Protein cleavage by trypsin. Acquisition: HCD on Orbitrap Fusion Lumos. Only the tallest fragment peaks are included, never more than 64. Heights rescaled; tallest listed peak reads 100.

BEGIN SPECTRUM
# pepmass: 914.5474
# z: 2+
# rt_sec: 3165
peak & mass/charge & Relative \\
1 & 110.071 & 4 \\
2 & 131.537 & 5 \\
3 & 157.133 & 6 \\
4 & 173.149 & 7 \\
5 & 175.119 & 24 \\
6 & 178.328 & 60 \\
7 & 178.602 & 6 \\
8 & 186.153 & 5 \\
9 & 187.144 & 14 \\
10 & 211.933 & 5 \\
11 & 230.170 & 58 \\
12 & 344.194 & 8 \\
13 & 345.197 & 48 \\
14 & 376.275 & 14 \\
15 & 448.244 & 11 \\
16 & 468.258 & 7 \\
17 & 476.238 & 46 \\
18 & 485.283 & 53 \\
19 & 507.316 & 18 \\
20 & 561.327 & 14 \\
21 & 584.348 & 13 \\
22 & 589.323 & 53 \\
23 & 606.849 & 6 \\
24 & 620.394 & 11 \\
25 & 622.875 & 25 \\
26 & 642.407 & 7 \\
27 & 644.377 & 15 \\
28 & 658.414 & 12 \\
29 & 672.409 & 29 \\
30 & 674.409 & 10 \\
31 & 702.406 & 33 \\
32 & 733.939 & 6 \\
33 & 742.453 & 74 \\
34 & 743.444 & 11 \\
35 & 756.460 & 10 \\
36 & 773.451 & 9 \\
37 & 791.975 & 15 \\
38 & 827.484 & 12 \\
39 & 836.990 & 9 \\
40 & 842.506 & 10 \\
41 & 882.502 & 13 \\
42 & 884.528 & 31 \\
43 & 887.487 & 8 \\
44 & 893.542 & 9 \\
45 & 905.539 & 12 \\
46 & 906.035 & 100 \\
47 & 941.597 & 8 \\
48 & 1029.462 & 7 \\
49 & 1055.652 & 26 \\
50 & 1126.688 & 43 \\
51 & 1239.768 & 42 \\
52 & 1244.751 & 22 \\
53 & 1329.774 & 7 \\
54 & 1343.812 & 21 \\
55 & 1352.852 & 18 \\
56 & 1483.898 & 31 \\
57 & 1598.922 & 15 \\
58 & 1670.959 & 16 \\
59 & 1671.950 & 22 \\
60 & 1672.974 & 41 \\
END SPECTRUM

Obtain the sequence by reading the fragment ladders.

The precursor, m/z 914.5474 with charge state 2+, has neutral mass 1827.080 Da.

y series, C-terminal residue first, counted from water plus a proton (19.018):
y1 175.119: +156.101 = R
y? 485.283: +310.164 = a stretch that the mass alone does not identify
y? 584.348: +99.065 = V
y? 1055.652: +471.304 = possibly K(+229.16) + N (order not shown)
y? 1126.688: +71.036 = A
y? 1239.768: +113.080 = L/I
y? 1352.852: +113.084 = L/I
y? 1483.898: +131.046 = M
Step from the final y ion to the whole peptide (MH+): 344.19 = D with the terminal +229.16

b-ion ladder, read starting at the N-terminus, from a single proton (1.007):
b1 345.197: +344.190 = D with the terminal +229.16
b2 476.238: +131.041 = M
b3 589.323: +113.085 = L/I
b4 702.406: +113.083 = L/I
b5 773.451: +71.045 = A
b6 887.487: +114.036 = N
b7 1244.751: +357.264 = K(+229.16)
b8 1343.812: +99.061 = V

The steps fix [TMT6plex]-DMLLANK[TMT6plex]V<310.164>R, where a mass stands for residues that they leave open. Leu and Ile weigh the same, so both are written L.

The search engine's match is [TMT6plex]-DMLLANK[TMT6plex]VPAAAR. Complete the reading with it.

310.164 = PAAA (calculated 310.164)
Its calculated mass is 1827.081 Da, and the precursor gives 1827.080.

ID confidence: very high, 99%
Assignments: y1 (175.12), cleaved tag (230.17), b1 (345.20), a2 (448.24), y5-NH3 (468.26), b2 (476.24), y5 (485.28), a3 (561.33), y6 (584.35), b3 (589.32), y10(2+) (620.39), b7(2+) (622.88), b8(2+) (672.41), a4 (674.41), b4 (702.41), y12-NH3(2+) (733.94), y12(2+) (742.45), b10(2+) (756.46), b5 (773.45), b11(2+) (791.98), b12(2+) (827.48), b6 (887.49), precursor-H2O(2+) (905.54), precursor-NH3(2+) (906.04), y8 (1055.65), y9 (1126.69), y10 (1239.77), b7 (1244.75), b8 (1343.81), y11 (1352.85), y12 (1483.90)